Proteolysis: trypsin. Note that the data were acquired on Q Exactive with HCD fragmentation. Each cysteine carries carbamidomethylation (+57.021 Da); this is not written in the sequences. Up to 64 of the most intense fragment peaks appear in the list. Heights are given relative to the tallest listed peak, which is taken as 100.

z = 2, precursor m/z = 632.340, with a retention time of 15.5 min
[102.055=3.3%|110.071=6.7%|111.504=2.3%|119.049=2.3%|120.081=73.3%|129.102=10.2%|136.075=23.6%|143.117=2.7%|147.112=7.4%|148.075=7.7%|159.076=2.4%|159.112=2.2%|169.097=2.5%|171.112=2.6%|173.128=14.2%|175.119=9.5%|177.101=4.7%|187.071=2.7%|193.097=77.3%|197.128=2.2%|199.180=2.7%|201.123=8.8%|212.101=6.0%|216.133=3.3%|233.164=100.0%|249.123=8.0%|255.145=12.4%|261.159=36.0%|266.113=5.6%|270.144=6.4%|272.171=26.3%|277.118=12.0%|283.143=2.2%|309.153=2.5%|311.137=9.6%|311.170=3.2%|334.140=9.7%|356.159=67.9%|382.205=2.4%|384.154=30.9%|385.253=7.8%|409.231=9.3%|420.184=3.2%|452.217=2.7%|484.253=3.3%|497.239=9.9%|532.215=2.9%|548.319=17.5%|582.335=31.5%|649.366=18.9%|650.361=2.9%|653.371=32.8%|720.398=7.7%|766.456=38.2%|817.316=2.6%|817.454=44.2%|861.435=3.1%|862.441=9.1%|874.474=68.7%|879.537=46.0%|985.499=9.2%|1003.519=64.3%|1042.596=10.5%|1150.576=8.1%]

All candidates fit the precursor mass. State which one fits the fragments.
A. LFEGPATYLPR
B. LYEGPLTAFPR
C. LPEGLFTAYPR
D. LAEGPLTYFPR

A, that is, LFEGPATYLPR.

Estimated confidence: 0.99
Fragment matches: 233.164 is a2, 120.081 is immonium F, 874.474 is y8, 1003.519 is y9, 817.454 is y7, 261.159 is b2, 272.171 is y2, 136.075 is immonium Y, 649.366 is y5, 548.319 is y4, 255.145 is y2-17, 277.118 is int FE, 334.140 is int FEG, 175.119 is y1, 409.231 is y7(2+), 985.499 is y9-18, 1150.576 is y10, 249.123 is int FE-28, 385.253 is y3, 720.398 is y6, 270.144 is int PAT, 102.055 is immonium E, 187.071 is int EG, 169.097 is int PA, 159.076 is int EG-28